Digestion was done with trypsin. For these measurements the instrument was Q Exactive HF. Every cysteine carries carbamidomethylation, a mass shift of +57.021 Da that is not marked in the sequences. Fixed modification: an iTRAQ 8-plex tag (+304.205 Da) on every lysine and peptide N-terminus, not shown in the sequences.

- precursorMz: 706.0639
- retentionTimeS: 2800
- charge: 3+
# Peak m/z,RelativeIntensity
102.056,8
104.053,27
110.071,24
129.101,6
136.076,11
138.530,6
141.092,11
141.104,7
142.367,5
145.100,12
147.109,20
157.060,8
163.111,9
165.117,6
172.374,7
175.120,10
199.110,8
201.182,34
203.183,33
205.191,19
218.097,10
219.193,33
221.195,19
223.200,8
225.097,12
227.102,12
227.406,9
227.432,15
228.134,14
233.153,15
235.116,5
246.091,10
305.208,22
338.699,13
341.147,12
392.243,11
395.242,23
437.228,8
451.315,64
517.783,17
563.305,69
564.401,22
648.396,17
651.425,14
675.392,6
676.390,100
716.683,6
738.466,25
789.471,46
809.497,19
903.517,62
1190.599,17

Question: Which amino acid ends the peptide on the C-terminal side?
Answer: Lysine, i.e. K.

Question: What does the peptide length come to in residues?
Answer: It has 15 residues.

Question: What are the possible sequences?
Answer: SGNIINMSSVASSIK - confident

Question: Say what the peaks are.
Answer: {"104.053": "immonium M", "228.134": "int. NI", "246.091": "int. NM", "305.208": "intact tag", "392.243": "b(1)", "451.315": "y(1)", "563.305": "b(3)", "564.401": "y(2)", "648.396": "a(4)", "651.425": "y(3)", "676.390": "b(4)", "738.466": "y(4)", "789.471": "b(5)", "809.497": "y(5)", "903.517": "b(6)", "1190.599": "b(9)-18"}

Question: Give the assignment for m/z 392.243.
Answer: m/z 392.243 is b(1): the first residue (S), charge 1+.